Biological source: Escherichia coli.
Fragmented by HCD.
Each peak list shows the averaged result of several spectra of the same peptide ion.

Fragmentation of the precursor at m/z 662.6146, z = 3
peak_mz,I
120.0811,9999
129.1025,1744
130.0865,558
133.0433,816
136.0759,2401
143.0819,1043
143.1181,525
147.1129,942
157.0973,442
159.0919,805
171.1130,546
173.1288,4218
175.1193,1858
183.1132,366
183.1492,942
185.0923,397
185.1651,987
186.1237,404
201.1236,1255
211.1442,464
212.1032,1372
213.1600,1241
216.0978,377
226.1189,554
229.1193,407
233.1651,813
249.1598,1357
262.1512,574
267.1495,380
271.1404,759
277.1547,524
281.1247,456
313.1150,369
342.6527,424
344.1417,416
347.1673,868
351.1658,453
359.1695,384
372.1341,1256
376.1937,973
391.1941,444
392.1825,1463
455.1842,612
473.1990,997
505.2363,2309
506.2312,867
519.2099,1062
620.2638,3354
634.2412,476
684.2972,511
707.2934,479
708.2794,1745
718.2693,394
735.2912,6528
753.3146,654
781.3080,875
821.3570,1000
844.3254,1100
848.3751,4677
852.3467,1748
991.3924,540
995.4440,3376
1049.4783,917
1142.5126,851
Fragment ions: 175.12: y1, 262.15: y2, 376.19: y3, 505.24: y4, 620.26: y5, 735.29: y6, 848.38: y7, 995.44: y8, 1142.51: y9, 143.08: b2, 271.14: b3, 473.20: b5, 684.30: b7, 844.33: b8, 991.39: b9, 359.17: y3-NH3, 718.27: y6-NH3, 455.18: b5-H2O, 201.12: int(ID-CO), 212.10: int(PN), 216.10: int(QS), 229.12: int(ID), 344.14: int(IDD), 372.13: int(PNC[Carbamidomethyl]), 519.21: int(PNC[Carbamidomethyl]F), 120.08: immonium F, 133.04: immonium C(cam), 506.23: y4 isotope
Best match: AAQSDPNC[Carbamidomethyl]FFIDDENSR (0.99)
Modifications: carbamidomethylation on C8; Molecular formula: C82H120N24O32S; From protein: D-serine dehydratase (dsdA, P00926); Position in protein: 226-242